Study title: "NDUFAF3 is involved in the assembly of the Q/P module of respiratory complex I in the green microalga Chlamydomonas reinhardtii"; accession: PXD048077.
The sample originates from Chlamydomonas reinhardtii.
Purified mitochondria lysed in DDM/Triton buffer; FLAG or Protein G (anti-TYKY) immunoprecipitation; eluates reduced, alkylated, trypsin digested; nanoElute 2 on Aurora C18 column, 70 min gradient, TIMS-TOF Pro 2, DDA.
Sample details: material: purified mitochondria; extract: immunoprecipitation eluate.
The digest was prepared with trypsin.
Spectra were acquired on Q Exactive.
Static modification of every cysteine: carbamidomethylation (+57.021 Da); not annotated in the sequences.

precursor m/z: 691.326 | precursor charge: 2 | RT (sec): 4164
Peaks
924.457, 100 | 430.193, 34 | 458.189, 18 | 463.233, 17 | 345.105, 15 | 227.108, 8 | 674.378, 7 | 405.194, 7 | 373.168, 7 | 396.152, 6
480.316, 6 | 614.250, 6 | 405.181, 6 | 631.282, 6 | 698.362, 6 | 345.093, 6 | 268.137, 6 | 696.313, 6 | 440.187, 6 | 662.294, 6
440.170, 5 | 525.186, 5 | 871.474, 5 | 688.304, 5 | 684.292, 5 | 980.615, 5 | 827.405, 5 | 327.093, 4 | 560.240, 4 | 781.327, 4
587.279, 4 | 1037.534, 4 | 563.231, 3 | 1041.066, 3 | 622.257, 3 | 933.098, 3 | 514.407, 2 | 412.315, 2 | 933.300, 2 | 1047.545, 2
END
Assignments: 327.093 (b4-18), 345.105 (b4), 430.193 (a5), 440.170 (b5-18), 458.189 (b5), 631.282 (internal PEWFA), 684.292 (b7), 698.362 (y5), 827.405 (y6), 924.457 (y7), 1037.534 (y8)
Match: GGDDIPEWFAFK (high)
Modifications: none | Formula: C66H88N14O19 | Calculated monoisotopic mass: 1380.6350 Da | Bond coverage: 4 of 11 | Source protein: sulfate adenylyltransferase (CHLRE_02g107450v5, A8I3V3) | Position in protein: 404-415 | Organism: Chlamydomonas reinhardtii | Observed mass: 1380.637 Da | Residues whose order the peaks leave open: G1-D4, W8-K12